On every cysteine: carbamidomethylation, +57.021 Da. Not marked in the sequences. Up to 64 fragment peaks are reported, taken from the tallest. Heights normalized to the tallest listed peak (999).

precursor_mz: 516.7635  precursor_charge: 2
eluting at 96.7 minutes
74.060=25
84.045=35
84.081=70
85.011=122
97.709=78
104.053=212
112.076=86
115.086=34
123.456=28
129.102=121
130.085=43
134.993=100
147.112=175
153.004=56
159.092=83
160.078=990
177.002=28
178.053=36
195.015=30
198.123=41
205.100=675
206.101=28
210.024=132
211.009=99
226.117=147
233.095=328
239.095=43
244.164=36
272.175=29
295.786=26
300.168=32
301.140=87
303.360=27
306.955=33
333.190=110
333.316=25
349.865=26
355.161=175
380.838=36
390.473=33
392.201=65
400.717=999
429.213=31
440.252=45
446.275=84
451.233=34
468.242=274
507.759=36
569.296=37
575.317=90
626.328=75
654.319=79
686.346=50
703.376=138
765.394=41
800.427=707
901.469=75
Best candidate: MTPQELWK (secure)
Chemical formula: C47H73N11O13S
Calculated mass: 1031.5110 Da
Matched intensity: 67%
Cleavages seen: 7 of 7
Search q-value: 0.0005
Observed mass: 1031.512 Da
Annotation:
74.060=25 [immonium T]
84.045=35 [immonium E-H2O]
84.081=70 [immonium K-NH3]
85.011=122 [?]
97.709=78 [?]
104.053=212 [immonium M]
112.076=86 [?]
115.086=34 [?]
123.456=28 [?]
129.102=121 [y1-H2O]
130.085=43 [y1-NH3]
134.993=100 [?]
147.112=175 [y1]
153.004=56 [?]
159.092=83 [immonium W]
160.078=990 [?]
177.002=28 [?]
178.053=36 [?]
195.015=30 [?]
198.123=41 [PQ-CO internal]
205.100=675 [a2]
206.101=28 [a2 iso1]
210.024=132 [?]
211.009=99 [?]
226.117=147 [PQ internal]
233.095=328 [b2]
239.095=43 [?]
244.164=36 [?]
272.175=29 [LW-CO internal]
295.786=26 [?]
300.168=32 [LW internal]
301.140=87 [?]
303.360=27 [?]
306.955=33 [?]
333.190=110 [y2]
333.316=25 [?]
349.865=26 [?]
355.161=175 [PQE internal]
380.838=36 [?]
390.473=33 [?]
392.201=65 [y6-NH3^2+]
400.717=999 [y6^2+]
429.213=31 [ELW internal]
440.252=45 [?]
446.275=84 [y3]
451.233=34 [?]
468.242=274 [PQEL internal]
507.759=36 [precursor-H2O^2+]
569.296=37 [?]
575.317=90 [y4]
626.328=75 [?]
654.319=79 [PQELW internal]
686.346=50 [y5-NH3]
703.376=138 [y5]
765.394=41 [?]
800.427=707 [y6]
901.469=75 [y7]

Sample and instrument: The study's record names Homo sapiens and Mus musculus. Digestion: trypsin. Data were collected on Q Exactive.